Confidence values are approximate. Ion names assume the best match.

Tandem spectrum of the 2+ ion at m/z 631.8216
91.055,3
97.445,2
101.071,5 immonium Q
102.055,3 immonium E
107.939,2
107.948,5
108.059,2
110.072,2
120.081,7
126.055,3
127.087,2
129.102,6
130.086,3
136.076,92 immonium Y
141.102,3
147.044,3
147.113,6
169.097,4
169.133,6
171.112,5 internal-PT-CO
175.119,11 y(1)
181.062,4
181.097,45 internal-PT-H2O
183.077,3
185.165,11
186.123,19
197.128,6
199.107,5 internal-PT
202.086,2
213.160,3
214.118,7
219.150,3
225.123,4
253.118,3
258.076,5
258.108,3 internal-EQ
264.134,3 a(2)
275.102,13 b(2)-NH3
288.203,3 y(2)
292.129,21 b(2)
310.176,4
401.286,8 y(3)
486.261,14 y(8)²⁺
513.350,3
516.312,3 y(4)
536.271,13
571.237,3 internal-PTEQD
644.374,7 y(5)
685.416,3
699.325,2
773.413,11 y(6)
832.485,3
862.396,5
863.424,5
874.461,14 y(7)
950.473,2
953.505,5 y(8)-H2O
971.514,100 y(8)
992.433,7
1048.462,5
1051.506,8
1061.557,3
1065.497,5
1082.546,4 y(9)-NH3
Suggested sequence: YQPTEQDILR
Estimated probability: 0.99
Next best: none in contention
Modified residues: none
Formula: C55H87N15O19
Calculated monoisotopic mass: 1261.6303 Da
Backbone bonds with an ion: 8 of 9
Protein: Guanine nucleotide-binding protein G(o) subunit alpha (Gnao1, P18872)
Residues: 168-177
Organism: Mus musculus
Peptide ends: one end was not made by the enzyme

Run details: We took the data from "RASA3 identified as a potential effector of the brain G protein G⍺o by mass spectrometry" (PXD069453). Species: Mus musculus. Digestion: trypsin. Mass spectrometer: Q Exactive Plus. Fragmentation method: HCD.